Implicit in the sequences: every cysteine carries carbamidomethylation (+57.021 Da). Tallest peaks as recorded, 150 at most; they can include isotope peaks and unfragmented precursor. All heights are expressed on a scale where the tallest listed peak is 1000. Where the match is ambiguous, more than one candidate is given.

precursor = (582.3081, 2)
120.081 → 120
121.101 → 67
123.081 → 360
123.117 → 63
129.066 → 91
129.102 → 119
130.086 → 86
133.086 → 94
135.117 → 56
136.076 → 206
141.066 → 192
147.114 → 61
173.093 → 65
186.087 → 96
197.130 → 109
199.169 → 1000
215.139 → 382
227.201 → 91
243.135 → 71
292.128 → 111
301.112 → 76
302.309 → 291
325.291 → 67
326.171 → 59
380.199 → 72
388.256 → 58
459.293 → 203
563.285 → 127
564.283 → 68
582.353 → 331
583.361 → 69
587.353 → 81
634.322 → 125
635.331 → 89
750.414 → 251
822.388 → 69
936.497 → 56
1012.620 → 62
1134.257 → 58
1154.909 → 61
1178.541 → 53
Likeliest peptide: GGADLYQAQLK [99%]
Explained intensity: 21% | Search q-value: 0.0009 | Residues whose order the peaks leave open: G1-A3, Q9-L10
Identified fragments:
* 129.10 = y1-H2O
* 130.09 = y1-NH3
* 136.08 = Imm-Y
* 147.11 = y1
* 186.09 = b3
* 301.11 = b4
* 388.26 = y3
* 459.29 = y4
* 587.35 = y5
* 750.41 = y6

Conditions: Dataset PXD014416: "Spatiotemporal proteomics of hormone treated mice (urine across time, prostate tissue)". The sample originates from Mus musculus. The sample: material: prostate; treatment: untreated; time: 8 weeks. Digested with trypsin. Fragmentation: HCD; instrument: Q Exactive.